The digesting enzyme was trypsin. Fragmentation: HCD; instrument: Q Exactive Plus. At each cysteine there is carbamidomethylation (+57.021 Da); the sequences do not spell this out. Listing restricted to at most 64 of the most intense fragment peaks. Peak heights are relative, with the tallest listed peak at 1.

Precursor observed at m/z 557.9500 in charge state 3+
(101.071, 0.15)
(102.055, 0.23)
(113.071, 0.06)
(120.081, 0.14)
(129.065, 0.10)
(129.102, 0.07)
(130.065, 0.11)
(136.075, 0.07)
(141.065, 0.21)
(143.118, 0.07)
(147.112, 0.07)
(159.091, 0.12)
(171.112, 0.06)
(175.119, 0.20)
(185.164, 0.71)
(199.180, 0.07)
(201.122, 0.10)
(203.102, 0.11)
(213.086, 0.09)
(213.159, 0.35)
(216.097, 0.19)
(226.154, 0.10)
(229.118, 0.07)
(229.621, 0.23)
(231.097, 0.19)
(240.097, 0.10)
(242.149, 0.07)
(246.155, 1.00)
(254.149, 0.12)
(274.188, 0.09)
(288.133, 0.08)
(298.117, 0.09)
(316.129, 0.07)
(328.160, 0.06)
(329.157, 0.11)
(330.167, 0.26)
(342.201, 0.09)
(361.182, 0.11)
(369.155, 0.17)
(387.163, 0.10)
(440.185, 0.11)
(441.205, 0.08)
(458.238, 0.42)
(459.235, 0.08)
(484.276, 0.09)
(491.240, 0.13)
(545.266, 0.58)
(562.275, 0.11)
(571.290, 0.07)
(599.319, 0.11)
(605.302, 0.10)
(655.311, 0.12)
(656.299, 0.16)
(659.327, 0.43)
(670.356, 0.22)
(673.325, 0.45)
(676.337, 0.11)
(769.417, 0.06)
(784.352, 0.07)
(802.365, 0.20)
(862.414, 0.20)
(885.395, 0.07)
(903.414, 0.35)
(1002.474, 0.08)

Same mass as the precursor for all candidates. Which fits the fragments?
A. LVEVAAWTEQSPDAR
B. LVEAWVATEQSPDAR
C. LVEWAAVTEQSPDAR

C; LVEWAAVTEQSPDAR.

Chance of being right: 0.99
Matched peaks:
m/z 101.071: imm(Q)
m/z 102.055: imm(E)
m/z 143.118: internal AV-CO
m/z 159.091: imm(W)
m/z 171.112: internal AV
m/z 175.119: y1
m/z 185.164: a2
m/z 201.122: internal VT
m/z 203.102: internal TE-CO
m/z 213.086: internal PD
m/z 213.159: b2
m/z 216.097: internal QS
m/z 229.118: internal VE
m/z 229.621: y4++
m/z 231.097: internal TE
m/z 242.149: internal AAV
m/z 246.155: y2
m/z 288.133: internal EW-CO
m/z 298.117: internal EW-H2O
m/z 316.129: internal EW
m/z 328.160: y6-H2O++
m/z 329.157: internal WAA
m/z 330.167: internal VTE
m/z 342.201: b3
m/z 361.182: y3
m/z 369.155: internal EWA-H2O
m/z 387.163: internal EWA
m/z 441.205: y4-NH3
m/z 458.238: y4
m/z 545.266: y5
m/z 599.319: b5
m/z 655.311: y6-H2O
m/z 656.299: y6-NH3
m/z 670.356: b6
m/z 673.325: y6
m/z 769.417: b7
m/z 784.352: y7-H2O
m/z 802.365: y7
m/z 903.414: y8
m/z 1002.474: y9